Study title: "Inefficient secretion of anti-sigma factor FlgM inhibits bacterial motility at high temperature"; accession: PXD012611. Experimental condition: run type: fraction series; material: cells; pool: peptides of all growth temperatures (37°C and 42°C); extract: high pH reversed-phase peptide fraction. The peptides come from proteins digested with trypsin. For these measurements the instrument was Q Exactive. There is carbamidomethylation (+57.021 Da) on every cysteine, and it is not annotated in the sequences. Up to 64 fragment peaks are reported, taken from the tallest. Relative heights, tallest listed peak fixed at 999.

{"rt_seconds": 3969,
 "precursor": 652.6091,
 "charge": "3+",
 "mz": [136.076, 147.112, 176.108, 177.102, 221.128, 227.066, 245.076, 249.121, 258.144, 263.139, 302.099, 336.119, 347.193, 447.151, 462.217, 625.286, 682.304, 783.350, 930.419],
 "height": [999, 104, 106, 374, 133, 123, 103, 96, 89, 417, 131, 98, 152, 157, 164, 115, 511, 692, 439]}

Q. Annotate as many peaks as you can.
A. 147.112 is y1 +K, 347.193 is y3 +AE, 462.217 is y4 +D, 625.286 is y5 +Y, 682.304 is y6 +G, 783.350 is y7 +T, 930.419 is y8 +F, 245.076 is b2 +ED, 258.144 is y2-H2O, 227.066 is b2-H2O, 447.151 is b4-H2O, 221.128 is FT-CO internal, 249.121 is FT internal, 302.099 is EDG internal, 336.119 is DYG internal, 136.076 is Y immonium

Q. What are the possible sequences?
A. EDYGFEDGLFTGYDAEK
Chance of being right: 0.99

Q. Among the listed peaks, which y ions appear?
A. y1, y3, y4, y5, y6, y7 and y8.

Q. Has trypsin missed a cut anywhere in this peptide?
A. Count: 0.

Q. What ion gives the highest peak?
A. The peak at m/z 136.076 comes from Y immonium, that is, the immonium ion of tyrosine.

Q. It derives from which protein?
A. Formate dehydrogenase-O major subunit (fdoG, P32176), residues 314 to 330.